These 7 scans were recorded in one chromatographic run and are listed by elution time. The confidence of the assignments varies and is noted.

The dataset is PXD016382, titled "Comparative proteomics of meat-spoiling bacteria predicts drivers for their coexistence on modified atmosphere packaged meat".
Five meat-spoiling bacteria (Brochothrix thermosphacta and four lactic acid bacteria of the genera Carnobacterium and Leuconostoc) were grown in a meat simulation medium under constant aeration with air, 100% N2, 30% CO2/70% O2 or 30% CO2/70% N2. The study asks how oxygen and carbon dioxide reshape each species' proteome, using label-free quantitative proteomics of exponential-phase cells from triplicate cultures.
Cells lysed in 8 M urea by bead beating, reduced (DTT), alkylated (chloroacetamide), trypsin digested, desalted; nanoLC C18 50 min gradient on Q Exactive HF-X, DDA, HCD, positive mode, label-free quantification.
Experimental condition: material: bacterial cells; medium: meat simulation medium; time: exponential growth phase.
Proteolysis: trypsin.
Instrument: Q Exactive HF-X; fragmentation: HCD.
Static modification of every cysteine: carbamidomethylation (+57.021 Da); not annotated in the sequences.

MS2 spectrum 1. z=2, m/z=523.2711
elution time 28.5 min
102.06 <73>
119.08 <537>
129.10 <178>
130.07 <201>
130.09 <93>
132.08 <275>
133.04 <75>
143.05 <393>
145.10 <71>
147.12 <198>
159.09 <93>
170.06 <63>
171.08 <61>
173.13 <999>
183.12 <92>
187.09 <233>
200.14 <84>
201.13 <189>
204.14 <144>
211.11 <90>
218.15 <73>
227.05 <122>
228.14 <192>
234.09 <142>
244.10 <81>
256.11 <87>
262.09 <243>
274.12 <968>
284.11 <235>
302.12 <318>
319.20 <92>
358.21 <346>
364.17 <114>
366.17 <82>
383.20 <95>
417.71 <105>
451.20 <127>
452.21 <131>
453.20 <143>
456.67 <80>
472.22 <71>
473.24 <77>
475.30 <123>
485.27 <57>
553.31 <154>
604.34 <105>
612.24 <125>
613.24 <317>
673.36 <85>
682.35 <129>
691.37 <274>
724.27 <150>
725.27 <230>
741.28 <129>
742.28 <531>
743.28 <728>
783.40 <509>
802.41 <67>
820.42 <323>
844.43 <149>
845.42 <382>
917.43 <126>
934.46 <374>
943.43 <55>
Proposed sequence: SIGN[+0.9840]TVDPNK - 75%
Interpreted peaks:
102.06 <73> = ?
119.08 <537> = ?
129.10 <178> = y1-H2O
130.07 <201> = ?
130.09 <93> = y1-NH3
132.08 <275> = ?
133.04 <75> = ?
143.05 <393> = ?
145.10 <71> = ?
147.12 <198> = y1
159.09 <93> = ?
170.06 <63> = ?
171.08 <61> = ?
173.13 <999> = a2
183.12 <92> = b2-H2O
187.09 <233> = ?
200.14 <84> = ?
201.13 <189> = b2
204.14 <144> = ?
211.11 <90> = ?
218.15 <73> = ?
227.05 <122> = ?
228.14 <192> = ?
234.09 <142> = ?
244.10 <81> = ?
256.11 <87> = ?
262.09 <243> = ?
274.12 <968> = ?
284.11 <235> = ?
302.12 <318> = ?
319.20 <92> = ?
358.21 <346> = y3
364.17 <114> = ?
366.17 <82> = ?
383.20 <95> = ?
417.71 <105> = ?
451.20 <127> = ?
452.21 <131> = ?
453.20 <143> = ?
456.67 <80> = ?
472.22 <71> = ?
473.24 <77> = y4
475.30 <123> = ?
485.27 <57> = ?
553.31 <154> = ?
604.34 <105> = ?
612.24 <125> = ?
613.24 <317> = ?
673.36 <85> = y6
682.35 <129> = ?
691.37 <274> = ?
724.27 <150> = ?
725.27 <230> = ?
741.28 <129> = ?
742.28 <531> = ?
743.28 <728> = ?
783.40 <509> = ?
802.41 <67> = ?
820.42 <323> = ?
844.43 <149> = ?
845.42 <382> = y8
917.43 <126> = ?
934.46 <374> = ?
943.43 <55> = ?

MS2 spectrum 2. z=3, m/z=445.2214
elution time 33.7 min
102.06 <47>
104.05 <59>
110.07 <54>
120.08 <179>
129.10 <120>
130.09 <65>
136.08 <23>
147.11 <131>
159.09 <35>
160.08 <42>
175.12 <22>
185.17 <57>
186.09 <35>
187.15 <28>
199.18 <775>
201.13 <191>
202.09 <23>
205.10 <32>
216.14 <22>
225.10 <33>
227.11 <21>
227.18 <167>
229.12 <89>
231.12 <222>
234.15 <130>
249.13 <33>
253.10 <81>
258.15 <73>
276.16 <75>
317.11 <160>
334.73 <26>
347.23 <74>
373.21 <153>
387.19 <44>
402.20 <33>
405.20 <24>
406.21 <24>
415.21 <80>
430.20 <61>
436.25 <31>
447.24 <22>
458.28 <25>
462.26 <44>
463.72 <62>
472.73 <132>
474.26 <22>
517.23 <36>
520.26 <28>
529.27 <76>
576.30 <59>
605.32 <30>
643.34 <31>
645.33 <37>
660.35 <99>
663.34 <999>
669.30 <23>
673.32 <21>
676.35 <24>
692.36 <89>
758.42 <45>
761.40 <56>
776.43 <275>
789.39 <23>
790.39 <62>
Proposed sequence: EFIDHSSIEEK - 99%
Bonds covered: 9 of 10
Interpreted peaks:
102.06 <47> = a1
104.05 <59> = ?
110.07 <54> = imm. H
120.08 <179> = imm. F
129.10 <120> = y1-H2O
130.09 <65> = y1-NH3
136.08 <23> = ?
147.11 <131> = y1
159.09 <35> = ?
160.08 <42> = ?
175.12 <22> = ?
185.17 <57> = ?
186.09 <35> = ?
187.15 <28> = ?
199.18 <775> = ?
201.13 <191> = ?
202.09 <23> = ?
205.10 <32> = ?
216.14 <22> = ?
225.10 <33> = ?
227.11 <21> = ?
227.18 <167> = ?
229.12 <89> = ?
231.12 <222> = ?
234.15 <130> = ?
249.13 <33> = a2
253.10 <81> = ?
258.15 <73> = y2-H2O
276.16 <75> = y2
317.11 <160> = ?
334.73 <26> = ?
347.23 <74> = ?
373.21 <153> = ?
387.19 <44> = y3-H2O
402.20 <33> = y10³⁺
405.20 <24> = y3
406.21 <24> = y7-H2O²⁺
415.21 <80> = y7²⁺
430.20 <61> = ?
436.25 <31> = ?
447.24 <22> = ?
458.28 <25> = ?
462.26 <44> = ?
463.72 <62> = y8-H2O²⁺
472.73 <132> = y8²⁺
474.26 <22> = ?
517.23 <36> = ?
520.26 <28> = y9-H2O²⁺
529.27 <76> = y9²⁺
576.30 <59> = ?
605.32 <30> = y5
643.34 <31> = ?
645.33 <37> = ?
660.35 <99> = ?
663.34 <999> = ?
669.30 <23> = ?
673.32 <21> = ?
676.35 <24> = ?
692.36 <89> = y6
758.42 <45> = ?
761.40 <56> = ?
776.43 <275> = ?
789.39 <23> = ?
790.39 <62> = ?

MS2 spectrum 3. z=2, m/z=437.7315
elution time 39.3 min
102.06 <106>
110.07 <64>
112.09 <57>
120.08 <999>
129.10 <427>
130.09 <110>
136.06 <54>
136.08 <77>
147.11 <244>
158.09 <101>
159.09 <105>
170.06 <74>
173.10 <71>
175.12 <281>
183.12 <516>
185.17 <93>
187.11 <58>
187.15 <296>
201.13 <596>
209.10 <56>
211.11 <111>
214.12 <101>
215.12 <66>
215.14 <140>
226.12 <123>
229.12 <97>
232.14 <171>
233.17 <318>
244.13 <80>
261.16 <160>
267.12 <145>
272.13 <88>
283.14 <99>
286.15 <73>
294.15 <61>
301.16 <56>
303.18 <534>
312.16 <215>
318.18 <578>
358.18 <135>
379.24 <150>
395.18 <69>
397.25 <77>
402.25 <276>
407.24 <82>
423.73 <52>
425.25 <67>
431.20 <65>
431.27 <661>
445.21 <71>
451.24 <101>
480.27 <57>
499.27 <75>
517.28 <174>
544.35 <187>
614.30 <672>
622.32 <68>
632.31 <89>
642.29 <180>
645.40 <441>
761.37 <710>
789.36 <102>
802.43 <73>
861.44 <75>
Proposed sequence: LFD[-18.0106]DVAGR - 85%
Bonds covered: 7 of 7
Interpreted peaks:
102.06 <106> = ?
110.07 <64> = ?
112.09 <57> = imm. R-NH3
120.08 <999> = imm. F
129.10 <427> = ?
130.09 <110> = ?
136.06 <54> = ?
136.08 <77> = ?
147.11 <244> = ?
158.09 <101> = y1-NH3
159.09 <105> = ?
170.06 <74> = ?
173.10 <71> = ?
175.12 <281> = y1
183.12 <516> = ?
185.17 <93> = ?
187.11 <58> = ?
187.15 <296> = ?
201.13 <596> = ?
209.10 <56> = ?
211.11 <111> = ?
214.12 <101> = ?
215.12 <66> = y2-NH3
215.14 <140> = ?
226.12 <123> = ?
229.12 <97> = ?
232.14 <171> = y2
233.17 <318> = a2
244.13 <80> = ?
261.16 <160> = b2
267.12 <145> = ?
272.13 <88> = ?
283.14 <99> = ?
286.15 <73> = y3-NH3
294.15 <61> = ?
301.16 <56> = ?
303.18 <534> = y3
312.16 <215> = ?
318.18 <578> = ?
358.18 <135> = b3
379.24 <150> = ?
395.18 <69> = ?
397.25 <77> = ?
402.25 <276> = y4
407.24 <82> = ?
423.73 <52> = ?
425.25 <67> = ?
431.20 <65> = ?
431.27 <661> = ?
445.21 <71> = ?
451.24 <101> = ?
480.27 <57> = ?
499.27 <75> = y5-H2O
517.28 <174> = y5
544.35 <187> = ?
614.30 <672> = y6
622.32 <68> = ?
632.31 <89> = ?
642.29 <180> = ?
645.40 <441> = ?
761.37 <710> = y7
789.36 <102> = ?
802.43 <73> = ?
861.44 <75> = ?

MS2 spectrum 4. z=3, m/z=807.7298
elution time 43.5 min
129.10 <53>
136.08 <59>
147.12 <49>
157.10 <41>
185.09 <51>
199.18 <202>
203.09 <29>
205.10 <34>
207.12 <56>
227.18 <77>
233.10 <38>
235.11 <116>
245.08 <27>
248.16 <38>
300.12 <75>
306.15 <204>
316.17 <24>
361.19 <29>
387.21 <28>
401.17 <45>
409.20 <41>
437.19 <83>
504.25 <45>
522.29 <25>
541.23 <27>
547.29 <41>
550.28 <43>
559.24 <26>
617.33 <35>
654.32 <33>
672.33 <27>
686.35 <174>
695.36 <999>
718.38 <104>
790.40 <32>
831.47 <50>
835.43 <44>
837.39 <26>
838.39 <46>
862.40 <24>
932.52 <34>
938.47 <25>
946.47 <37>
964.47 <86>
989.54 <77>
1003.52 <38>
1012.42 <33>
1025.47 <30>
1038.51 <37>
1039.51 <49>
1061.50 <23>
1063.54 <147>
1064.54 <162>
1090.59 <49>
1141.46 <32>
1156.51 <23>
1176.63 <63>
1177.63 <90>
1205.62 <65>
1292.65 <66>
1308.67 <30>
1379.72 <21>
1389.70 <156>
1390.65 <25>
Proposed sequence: unidentified

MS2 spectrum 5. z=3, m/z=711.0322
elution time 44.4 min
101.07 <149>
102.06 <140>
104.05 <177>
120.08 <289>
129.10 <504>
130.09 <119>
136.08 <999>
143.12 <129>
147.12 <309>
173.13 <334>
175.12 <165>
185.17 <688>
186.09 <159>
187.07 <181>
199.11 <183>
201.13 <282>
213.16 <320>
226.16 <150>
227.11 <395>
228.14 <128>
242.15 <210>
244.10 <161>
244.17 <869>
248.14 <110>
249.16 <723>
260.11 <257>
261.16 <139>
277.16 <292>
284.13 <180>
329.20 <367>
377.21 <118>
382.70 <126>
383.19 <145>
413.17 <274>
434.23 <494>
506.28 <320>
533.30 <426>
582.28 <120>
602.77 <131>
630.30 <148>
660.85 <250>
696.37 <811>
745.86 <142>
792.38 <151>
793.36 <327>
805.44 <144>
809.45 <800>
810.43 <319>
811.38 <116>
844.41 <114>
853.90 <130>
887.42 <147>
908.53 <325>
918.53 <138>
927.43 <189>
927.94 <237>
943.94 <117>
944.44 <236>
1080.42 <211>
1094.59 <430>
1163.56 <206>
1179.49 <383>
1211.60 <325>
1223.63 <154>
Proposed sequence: QFKQDYPEGEVLYVGTEK as its M+1 isotope - 98%
Bonds covered: 10 of 17
Interpreted peaks:
101.07 <149> = a1
102.06 <140> = imm. E
104.05 <177> = ?
120.08 <289> = imm. F
129.10 <504> = y1-H2O
130.09 <119> = y1-NH3
136.08 <999> = imm. Y
143.12 <129> = ?
147.12 <309> = y1
173.13 <334> = ?
175.12 <165> = ?
185.17 <688> = ?
186.09 <159> = ?
187.07 <181> = ?
199.11 <183> = ?
201.13 <282> = ?
213.16 <320> = ?
226.16 <150> = ?
227.11 <395> = ?
228.14 <128> = ?
242.15 <210> = ?
244.10 <161> = ?
244.17 <869> = ?
248.14 <110> = a2
249.16 <723> = ?
260.11 <257> = ?
261.16 <139> = ?
277.16 <292> = ?
284.13 <180> = internal-PEG
329.20 <367> = ?
377.21 <118> = y3
382.70 <126> = ?
383.19 <145> = ?
413.17 <274> = internal-PEGE
434.23 <494> = y4
506.28 <320> = ?
533.30 <426> = y5
582.28 <120> = ?
602.77 <131> = b10-H2O²⁺
630.30 <148> = b5-NH3
660.85 <250> = y12²⁺
696.37 <811> = y6
745.86 <142> = ?
792.38 <151> = b6-H2O
793.36 <327> = b6-NH3
805.44 <144> = ?
809.45 <800> = y7
810.43 <319> = ?
811.38 <116> = ?
844.41 <114> = ?
853.90 <130> = ?
887.42 <147> = ?
908.53 <325> = y8
918.53 <138> = ?
927.43 <189> = ?
927.94 <237> = ?
943.94 <117> = ?
944.44 <236> = ?
1080.42 <211> = ?
1094.59 <430> = y10
1163.56 <206> = ?
1179.49 <383> = ?
1211.60 <325> = ?
1223.63 <154> = y11

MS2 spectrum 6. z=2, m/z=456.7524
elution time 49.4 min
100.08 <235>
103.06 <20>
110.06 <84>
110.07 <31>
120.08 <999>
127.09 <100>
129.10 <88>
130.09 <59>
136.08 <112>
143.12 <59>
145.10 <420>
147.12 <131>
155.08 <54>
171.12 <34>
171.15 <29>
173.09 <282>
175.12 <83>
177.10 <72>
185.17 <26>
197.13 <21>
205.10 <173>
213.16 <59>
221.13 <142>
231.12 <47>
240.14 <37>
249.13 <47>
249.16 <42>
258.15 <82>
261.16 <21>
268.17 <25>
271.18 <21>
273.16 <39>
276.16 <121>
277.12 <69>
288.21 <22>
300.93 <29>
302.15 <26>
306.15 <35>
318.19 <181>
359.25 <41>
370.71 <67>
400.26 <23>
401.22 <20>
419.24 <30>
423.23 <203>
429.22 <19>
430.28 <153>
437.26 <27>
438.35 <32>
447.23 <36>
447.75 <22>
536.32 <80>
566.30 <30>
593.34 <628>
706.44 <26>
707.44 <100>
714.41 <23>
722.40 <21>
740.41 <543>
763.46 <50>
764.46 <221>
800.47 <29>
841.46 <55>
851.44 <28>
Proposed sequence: ATFGLFEK - 99%
Bonds covered: 7 of 7 | Cleavage: one end was not made by the enzyme
Interpreted peaks:
100.08 <235> = ?
103.06 <20> = ?
110.06 <84> = ?
110.07 <31> = ?
120.08 <999> = imm. F
127.09 <100> = ?
129.10 <88> = y1-H2O
130.09 <59> = y1-NH3
136.08 <112> = ?
143.12 <59> = internal-GL-CO
145.10 <420> = a2
147.12 <131> = y1
155.08 <54> = b2-H2O
171.12 <34> = internal-GL
171.15 <29> = ?
173.09 <282> = b2
175.12 <83> = ?
177.10 <72> = internal-FG-CO
185.17 <26> = ?
197.13 <21> = ?
205.10 <173> = internal-FG
213.16 <59> = ?
221.13 <142> = internal-TF-CO
231.12 <47> = internal-TF-H2O
240.14 <37> = ?
249.13 <47> = internal-TF
249.16 <42> = ?
258.15 <82> = y2-H2O
261.16 <21> = internal-LF
268.17 <25> = ?
271.18 <21> = ?
273.16 <39> = ?
276.16 <121> = y2
277.12 <69> = internal-FE
288.21 <22> = ?
300.93 <29> = ?
302.15 <26> = b3-H2O
306.15 <35> = internal-TFG
318.19 <181> = internal-FGL
359.25 <41> = ?
370.71 <67> = y6²⁺
400.26 <23> = ?
401.22 <20> = ?
419.24 <30> = internal-TFGL
423.23 <203> = y3
429.22 <19> = ?
430.28 <153> = ?
437.26 <27> = ?
438.35 <32> = ?
447.23 <36> = internal-GLFE
447.75 <22> = parent-H2O²⁺
536.32 <80> = y4
566.30 <30> = ?
593.34 <628> = y5
706.44 <26> = ?
707.44 <100> = ?
714.41 <23> = ?
722.40 <21> = y6-H2O
740.41 <543> = y6
763.46 <50> = ?
764.46 <221> = ?
800.47 <29> = ?
841.46 <55> = y7
851.44 <28> = ?

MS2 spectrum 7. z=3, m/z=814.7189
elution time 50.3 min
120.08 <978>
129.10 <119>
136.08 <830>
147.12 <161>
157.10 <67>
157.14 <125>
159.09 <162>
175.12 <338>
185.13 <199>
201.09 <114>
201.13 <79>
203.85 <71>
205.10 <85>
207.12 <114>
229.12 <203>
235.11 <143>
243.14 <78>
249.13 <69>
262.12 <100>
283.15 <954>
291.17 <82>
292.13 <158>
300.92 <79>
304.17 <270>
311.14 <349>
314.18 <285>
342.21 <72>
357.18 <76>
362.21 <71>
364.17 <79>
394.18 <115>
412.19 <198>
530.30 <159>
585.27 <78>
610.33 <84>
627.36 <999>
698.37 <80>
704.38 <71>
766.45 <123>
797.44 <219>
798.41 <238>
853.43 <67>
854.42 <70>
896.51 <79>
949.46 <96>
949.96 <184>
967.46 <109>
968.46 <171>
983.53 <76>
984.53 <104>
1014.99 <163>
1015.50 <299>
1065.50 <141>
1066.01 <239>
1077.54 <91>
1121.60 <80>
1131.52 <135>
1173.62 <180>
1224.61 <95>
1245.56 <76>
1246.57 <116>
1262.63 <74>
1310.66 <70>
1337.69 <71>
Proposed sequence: YFTMGTNEWHSATTWPPANTK as its M+2 isotope - 90%
Bonds covered: 9 of 20
Interpreted peaks:
120.08 <978> = imm. F
129.10 <119> = y1-H2O
136.08 <830> = imm. Y
147.12 <161> = y1
157.10 <67> = ?
157.14 <125> = ?
159.09 <162> = imm. W
175.12 <338> = ?
185.13 <199> = ?
201.09 <114> = ?
201.13 <79> = ?
203.85 <71> = ?
205.10 <85> = ?
207.12 <114> = ?
229.12 <203> = ?
235.11 <143> = ?
243.14 <78> = ?
249.13 <69> = internal-FT
262.12 <100> = ?
283.15 <954> = a2
291.17 <82> = ?
292.13 <158> = ?
300.92 <79> = ?
304.17 <270> = ?
311.14 <349> = b2
314.18 <285> = ?
342.21 <72> = ?
357.18 <76> = ?
362.21 <71> = y3
364.17 <79> = ?
394.18 <115> = b3-H2O
412.19 <198> = b3
530.30 <159> = y5
585.27 <78> = ?
610.33 <84> = y6-NH3
627.36 <999> = y6
698.37 <80> = ?
704.38 <71> = ?
766.45 <123> = ?
797.44 <219> = ?
798.41 <238> = ?
853.43 <67> = ?
854.42 <70> = ?
896.51 <79> = ?
949.46 <96> = y17²⁺
949.96 <184> = y17²⁺ isotope
967.46 <109> = ?
968.46 <171> = ?
983.53 <76> = ?
984.53 <104> = ?
1014.99 <163> = ?
1015.50 <299> = ?
1065.50 <141> = y19²⁺
1066.01 <239> = y19²⁺ isotope
1077.54 <91> = ?
1121.60 <80> = ?
1131.52 <135> = ?
1173.62 <180> = y11
1224.61 <95> = ?
1245.56 <76> = ?
1246.57 <116> = ?
1262.63 <74> = ?
1310.66 <70> = y12
1337.69 <71> = ?